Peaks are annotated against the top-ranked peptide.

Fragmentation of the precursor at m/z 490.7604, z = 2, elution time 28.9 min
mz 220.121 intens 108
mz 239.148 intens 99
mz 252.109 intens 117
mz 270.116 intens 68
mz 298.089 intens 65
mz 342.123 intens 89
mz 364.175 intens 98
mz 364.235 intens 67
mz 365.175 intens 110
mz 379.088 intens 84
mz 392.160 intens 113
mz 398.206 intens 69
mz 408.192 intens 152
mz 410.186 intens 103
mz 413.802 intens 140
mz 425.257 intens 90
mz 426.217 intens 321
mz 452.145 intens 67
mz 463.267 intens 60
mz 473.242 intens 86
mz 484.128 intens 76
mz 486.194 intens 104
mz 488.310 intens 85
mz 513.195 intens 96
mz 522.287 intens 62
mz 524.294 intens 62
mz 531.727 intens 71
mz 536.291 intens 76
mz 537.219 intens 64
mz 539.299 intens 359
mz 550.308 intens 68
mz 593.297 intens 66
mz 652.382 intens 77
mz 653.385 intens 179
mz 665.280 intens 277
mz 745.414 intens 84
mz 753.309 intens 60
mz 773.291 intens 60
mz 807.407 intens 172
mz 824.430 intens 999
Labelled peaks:
- 426.22: y3
- 539.30: y4
- 652.38: y5
- 824.43: y7
- 522.29: y4-NH3
- 807.41: y7-NH3
- 364.24: LIH internal
Plausible peptides:
1. GVGDLIHNR (prob. 98%)
Modifications: none
Theoretical neutral mass: 979.5199 Da
Error: -13.9 ppm
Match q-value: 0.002
Specificity: one end was not made by the enzyme

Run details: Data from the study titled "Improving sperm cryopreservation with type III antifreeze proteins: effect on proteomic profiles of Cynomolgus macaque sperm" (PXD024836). Recorded for this sample: organism: Macaca fascicularis; material: sperm. Protein digestion was performed with trypsin. For these measurements the instrument was timsTOF Pro.